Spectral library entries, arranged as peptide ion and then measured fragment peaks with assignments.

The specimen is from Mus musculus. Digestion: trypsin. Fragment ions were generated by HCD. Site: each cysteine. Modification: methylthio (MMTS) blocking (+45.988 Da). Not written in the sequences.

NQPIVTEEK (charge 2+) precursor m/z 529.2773
84.045	4	imm E-18
84.081	12	imm K-17
86.097	14	imm L/I
87.056	15	a1
88.040	2	?
90.604	3	?
104.053	2	?
110.071	13	?
115.050	13	?
120.081	3	?
129.102	22	y1-18
130.087	7	y1-17
132.077	74	?
136.076	4	?
143.118	4	?
147.112	14	y1
171.149	3	?
173.128	2	?
175.118	13	?
181.097	2	?
183.149	11	int(PI-28)
184.072	8	?
198.088	4	?
200.140	8	?
208.020	30	?
208.033	8	?
209.055	14	?
211.144	4	int(PI)
215.115	2	a2
226.082	36	b2-17
243.108	39	b2
255.145	2	?
258.145	3	y2-18
272.172	4	?
276.155	10	y2
294.181	3	?
303.288	11	?
303.310	4	?
310.213	9	int(PIV)
323.136	2	b3-17
374.819	2	?
387.188	3	y3-18
400.216	4	?
408.228	14	y7^2
411.260	2	int(PIVT)
429.727	8	?
463.255	3	y8-18^2
498.197	2	?
506.245	23	y4
507.949	11	?
508.284	8	?
511.763	4	?
519.781	4	?
522.292	3	?
540.303	4	int(PIVTE)
605.315	21	y5
641.299	2	?
669.343	6	int(PIVTEE)
718.397	12	y6
756.332	2	?
815.449	100	y7
830.402	4	?
858.448	2	?
859.447	4	?
Certainty: almost certain

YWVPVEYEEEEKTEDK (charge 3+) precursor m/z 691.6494
101.071	10	?
102.055	7	imm E
110.071	6	?
120.081	6	?
129.102	15	y1-18
130.065	7	?
130.086	7	y1-17
132.081	7	?
136.076	61	imm Y
147.113	16	y1
155.081	6	?
159.092	12	imm W
169.133	53	int(VP-28)
175.119	7	?
187.086	13	y3-18^2
187.107	7	?
187.144	6	?
191.081	57	?
197.128	37	int(VP)
215.139	4	?
216.098	10	?
226.118	6	?
240.134	4	?
258.160	7	?
262.139	15	y2
265.118	5	?
303.301	15	?
322.155	65	a2
326.171	27	int(PVE)
339.166	26	?
350.150	100	b2
373.171	4	y3-18
426.245	4	?
489.235	7	int(PVEY)
492.229	10	y4
497.282	4	?
542.245	6	y13^3
618.276	6	int(PVEYE)
620.325	7	y5
626.346	6	?
650.281	4	y10^2
650.786	5	y10^2+i
675.366	9	?
705.798	7	y11-18^2
714.805	15	y11^2
739.430	6	?
749.369	8	y6
764.338	12	y12^2
786.397	9	?
803.428	9	?
803.862	7	y13-18^2
812.864	72	y13^2
862.403	22	y14^2
878.408	5	y7
914.458	5	?
931.483	7	?
953.558	5	?
1007.452	17	y8
1076.622	5	?
1077.617	8	?
1136.494	16	y9
1299.558	23	y10
1410.591	5	y11-18
1428.603	17	y11
Certainty: almost certain